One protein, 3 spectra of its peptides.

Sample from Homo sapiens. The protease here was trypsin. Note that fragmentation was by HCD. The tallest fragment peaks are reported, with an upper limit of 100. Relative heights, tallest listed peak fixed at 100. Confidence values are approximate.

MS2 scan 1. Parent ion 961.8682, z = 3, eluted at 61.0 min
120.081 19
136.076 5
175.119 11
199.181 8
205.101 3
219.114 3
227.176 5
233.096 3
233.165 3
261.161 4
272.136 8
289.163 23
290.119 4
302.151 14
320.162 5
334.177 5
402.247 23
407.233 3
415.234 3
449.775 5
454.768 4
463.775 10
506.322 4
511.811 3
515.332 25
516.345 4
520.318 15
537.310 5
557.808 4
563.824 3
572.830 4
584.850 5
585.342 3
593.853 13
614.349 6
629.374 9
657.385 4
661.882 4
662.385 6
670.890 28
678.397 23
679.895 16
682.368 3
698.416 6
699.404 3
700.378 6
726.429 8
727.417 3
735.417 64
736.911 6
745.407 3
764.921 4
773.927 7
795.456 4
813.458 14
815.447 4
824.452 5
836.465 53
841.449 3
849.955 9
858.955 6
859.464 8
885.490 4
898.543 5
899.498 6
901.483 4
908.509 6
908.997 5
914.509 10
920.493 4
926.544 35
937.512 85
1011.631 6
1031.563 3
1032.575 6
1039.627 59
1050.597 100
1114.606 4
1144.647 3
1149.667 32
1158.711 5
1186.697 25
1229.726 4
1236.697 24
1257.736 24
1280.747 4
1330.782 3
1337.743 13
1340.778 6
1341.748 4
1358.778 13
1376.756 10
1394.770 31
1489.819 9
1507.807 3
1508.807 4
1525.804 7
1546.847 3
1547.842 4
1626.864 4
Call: LLTGRNASLLFATMGTSVLTTGYLLNR (firm)
Assignments:
  175.119 y1
  289.163 y2
  402.247 y3
  515.332 y4
  678.397 y5
  735.417 y6
  836.465 y7
  937.512 y8
  1050.597 y9
  1149.667 y10
  1236.697 y11
  1337.743 y12
  1394.770 y13
  1525.804 y14
  1626.864 y15
  227.176 b2
  726.429 b7
  813.458 b8
  407.233 b8^2
  926.544 b9
  463.775 b9^2
  1039.627 b10
  520.318 b10^2
  1186.697 b11
  593.853 b11^2
  1257.736 b12
  629.374 b12^2
  1358.778 b13
  679.895 b13^2
  1489.819 b14
  1546.847 b15
  773.927 b15^2
  824.452 b16^2
  272.136 y2-17
  920.493 y8-17
  1376.756 y13-18
  1507.807 y14-18
  795.456 b8-18
  454.768 b9-18^2
  584.850 b11-18^2
  585.342 b11-17^2
  1340.778 b13-18
  1341.748 b13-17
  670.890 b13-18^2
  764.921 b15-18^2
  815.447 b16-18^2
  858.955 b17-18^2
  199.181 a2
  898.543 a9
  1011.631 a10
  1330.782 a13
  205.101 internal-TM-28
  219.114 internal-FA
  233.096 internal-TM
  233.165 internal-LF-28
  261.161 internal-LF
  290.119 internal-TMG
  302.151 internal-FAT-18
  320.162 internal-FAT
  334.177 internal-GYL
  120.081 F immonium
  136.076 Y immonium
  859.464 b17-18^2+i
  1508.807 y14-18+i
  1547.842 b15+i

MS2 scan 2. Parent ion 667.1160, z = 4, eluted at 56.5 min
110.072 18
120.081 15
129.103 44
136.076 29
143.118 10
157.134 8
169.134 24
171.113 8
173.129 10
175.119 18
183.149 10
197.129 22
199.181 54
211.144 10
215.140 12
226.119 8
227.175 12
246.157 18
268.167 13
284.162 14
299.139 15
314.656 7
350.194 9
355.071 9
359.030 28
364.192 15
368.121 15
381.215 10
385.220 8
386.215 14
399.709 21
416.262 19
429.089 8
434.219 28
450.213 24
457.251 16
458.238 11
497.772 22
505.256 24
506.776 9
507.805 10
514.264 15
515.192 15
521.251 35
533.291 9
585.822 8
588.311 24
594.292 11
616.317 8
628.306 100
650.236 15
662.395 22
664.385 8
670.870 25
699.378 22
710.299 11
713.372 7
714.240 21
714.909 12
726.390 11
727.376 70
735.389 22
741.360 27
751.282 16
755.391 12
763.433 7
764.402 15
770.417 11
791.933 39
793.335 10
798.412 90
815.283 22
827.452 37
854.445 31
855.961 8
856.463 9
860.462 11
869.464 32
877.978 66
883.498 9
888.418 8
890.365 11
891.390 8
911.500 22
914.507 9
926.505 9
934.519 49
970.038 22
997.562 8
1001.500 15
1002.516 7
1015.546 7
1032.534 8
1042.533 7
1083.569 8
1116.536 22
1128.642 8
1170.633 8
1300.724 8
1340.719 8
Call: REVENVAITALEGLKGDLAGRYYK (firm)
Assignments:
  1042.533 y9
  1170.633 y10
  585.822 y10^2
  670.870 y12^2
  735.389 y13^2
  791.933 y14^2
  827.452 y15^2
  877.978 y16^2
  934.519 y17^2
  970.038 y18^2
  385.220 b3
  514.264 b4
  628.306 b5
  314.656 b5^2
  727.376 b6
  364.192 b6^2
  798.412 b7
  399.709 b7^2
  911.500 b8
  506.776 b9^2
  129.103 y1-18
  726.390 y13-18^2
  869.464 y16-17^2
  497.772 b9-18^2
  533.291 b10-18^2
  699.378 a6
  770.417 a7
  883.498 a8
  143.118 internal-VA-28
  171.113 internal-VA
  197.129 internal-IT-18
  215.140 internal-IT
  136.076 Y immonium

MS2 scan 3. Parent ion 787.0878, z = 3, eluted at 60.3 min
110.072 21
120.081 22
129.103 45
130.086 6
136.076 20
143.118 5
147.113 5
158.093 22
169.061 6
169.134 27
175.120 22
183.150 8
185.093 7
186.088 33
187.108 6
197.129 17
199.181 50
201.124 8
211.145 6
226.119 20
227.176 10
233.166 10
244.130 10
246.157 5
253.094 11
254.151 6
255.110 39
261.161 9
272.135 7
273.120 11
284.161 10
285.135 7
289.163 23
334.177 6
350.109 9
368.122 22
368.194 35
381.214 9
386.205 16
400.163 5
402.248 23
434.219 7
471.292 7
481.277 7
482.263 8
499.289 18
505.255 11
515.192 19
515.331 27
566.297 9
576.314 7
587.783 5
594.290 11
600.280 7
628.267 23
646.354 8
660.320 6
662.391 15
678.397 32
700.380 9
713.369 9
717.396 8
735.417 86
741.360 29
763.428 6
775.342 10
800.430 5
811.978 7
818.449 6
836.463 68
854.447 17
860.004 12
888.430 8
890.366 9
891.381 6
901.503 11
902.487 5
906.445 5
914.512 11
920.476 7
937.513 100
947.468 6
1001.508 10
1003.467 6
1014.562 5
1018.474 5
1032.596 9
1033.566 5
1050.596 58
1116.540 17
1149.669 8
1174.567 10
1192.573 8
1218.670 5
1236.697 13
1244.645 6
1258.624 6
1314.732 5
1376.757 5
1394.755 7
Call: NASLLFATM[Oxidation]GTSVLTTGYLLNR (firm)
Assignments:
  175.120 y1
  289.163 y2
  402.248 y3
  515.331 y4
  678.397 y5
  735.417 y6
  836.463 y7
  937.513 y8
  1050.596 y9
  1149.669 y10
  1236.697 y11
  1394.755 y13
  186.088 b2
  273.120 b3
  386.205 b4
  499.289 b5
  646.354 b6
  717.396 b7
  818.449 b8
  272.135 y2-17
  1032.596 y9-18
  1033.566 y9-17
  1376.757 y13-18
  169.061 b2-17
  255.110 b3-18
  368.194 b4-18
  481.277 b5-18
  482.263 b5-17
  800.430 b8-18
  947.468 b9-18
  1192.573 b12-18
  158.093 a2
  471.292 a5
  187.108 internal-SV
  199.181 internal-LL-28
  201.124 internal-SL
  227.176 internal-LL
  233.166 internal-LF-28
  261.161 internal-LF
  334.177 internal-GYL
  120.081 F immonium
  136.076 Y immonium

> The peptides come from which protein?
Creatine kinase S-type, mitochondrial (CKMT2, P17540).

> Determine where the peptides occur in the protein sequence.
LLTGRNASLLFATMGTSVLTTGYLLNR (8-34), NASLLFATMGTSVLTTGYLLNR (13-34), REVENVAITALEGLKGDLAGRYYK (186-209).

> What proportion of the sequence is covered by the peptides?
12% of the sequence (51 out of 419 residues).